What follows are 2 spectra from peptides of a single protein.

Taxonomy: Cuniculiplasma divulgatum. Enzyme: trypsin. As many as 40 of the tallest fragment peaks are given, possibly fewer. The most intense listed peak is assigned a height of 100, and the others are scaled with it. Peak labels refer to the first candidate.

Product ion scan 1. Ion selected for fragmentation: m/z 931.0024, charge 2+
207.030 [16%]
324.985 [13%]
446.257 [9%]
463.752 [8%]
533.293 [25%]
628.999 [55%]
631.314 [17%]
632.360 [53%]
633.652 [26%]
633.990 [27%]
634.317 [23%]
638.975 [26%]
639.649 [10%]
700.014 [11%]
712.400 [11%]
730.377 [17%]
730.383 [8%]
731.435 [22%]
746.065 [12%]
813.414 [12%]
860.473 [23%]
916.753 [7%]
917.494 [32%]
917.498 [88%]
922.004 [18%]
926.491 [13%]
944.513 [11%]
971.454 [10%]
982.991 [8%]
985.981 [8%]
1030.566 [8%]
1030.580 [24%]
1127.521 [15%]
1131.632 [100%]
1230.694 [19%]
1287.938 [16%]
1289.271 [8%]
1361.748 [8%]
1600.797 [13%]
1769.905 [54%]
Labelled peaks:
446.257 → y4
533.293 → y5
631.314 → b6
632.360 → y6
730.377 → y14-NH3++
730.383 → b7
731.435 → y7
813.414 → b8-H2O
860.473 → y8
917.494 → y9
922.004 → p-H2O++
926.491 → b9-H2O
944.513 → b9
1030.580 → y10
1131.632 → y11
1230.694 → y12
1361.748 → y13
Proposed sequence: IGLTDMVTLGEVVSDAIK [secure, 99%]

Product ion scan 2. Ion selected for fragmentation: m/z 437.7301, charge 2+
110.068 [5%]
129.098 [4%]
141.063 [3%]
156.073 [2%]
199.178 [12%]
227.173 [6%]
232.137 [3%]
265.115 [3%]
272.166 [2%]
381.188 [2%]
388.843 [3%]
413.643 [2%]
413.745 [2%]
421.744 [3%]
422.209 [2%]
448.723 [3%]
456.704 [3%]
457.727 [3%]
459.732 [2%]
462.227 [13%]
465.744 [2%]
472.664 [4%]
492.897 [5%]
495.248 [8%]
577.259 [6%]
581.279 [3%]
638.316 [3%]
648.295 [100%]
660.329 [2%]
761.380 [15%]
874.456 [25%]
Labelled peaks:
199.178 → a2
227.173 → b2
232.137 → y2
381.188 → y7++
462.227 → y4
577.259 → y5
648.295 → y6
761.380 → y7
874.456 → p
Proposed sequence: IIADTEGR [probable, 90%]

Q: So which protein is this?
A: Glycine hydroxymethyltransferase (CPM_0478, A0A1N5TAK7).

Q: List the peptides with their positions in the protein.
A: IIADTEGR (339-346), IGLTDMVTLGEVVSDAIK (355-372).

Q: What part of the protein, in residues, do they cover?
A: Sequence coverage is 7% (26 of 393 residues).